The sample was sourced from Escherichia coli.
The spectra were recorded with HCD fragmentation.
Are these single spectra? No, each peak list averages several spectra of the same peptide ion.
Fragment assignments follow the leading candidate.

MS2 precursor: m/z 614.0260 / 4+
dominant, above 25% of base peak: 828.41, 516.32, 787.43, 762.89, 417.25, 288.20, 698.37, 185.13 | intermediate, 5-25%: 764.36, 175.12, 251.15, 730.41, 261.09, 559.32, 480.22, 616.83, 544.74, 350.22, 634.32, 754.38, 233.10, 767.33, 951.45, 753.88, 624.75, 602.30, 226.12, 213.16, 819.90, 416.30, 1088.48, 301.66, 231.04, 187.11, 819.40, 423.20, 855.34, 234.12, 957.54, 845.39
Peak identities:
175.12  y1 +R
288.20  y2 +I
417.25  y3 +E
516.32  y4 +V
730.41  y6 +DV
787.43  y7 +G
957.54  y9 +GI
251.15  b2 +LH
350.22  b3 +V
602.30  b5 +HD
301.66  b5^2+
845.39  b7 +EN
423.20  b7^2+
1088.48  b9 +NE
544.74  b9^2+
Interpretation: LHVHDENNEC[+305.0682]GIGDVVEIR
Confidence: 99%
Share of listed intensity explained: 46%
Protein: Small ribosomal subunit protein uS17 (rpsQ, P0AG63)
Position in protein: 44-62
Organism: Escherichia coli
Order not shown by the fragments: L1-H2, H4-D5, E6-N7, N8-E9, G11-I12, D14-V15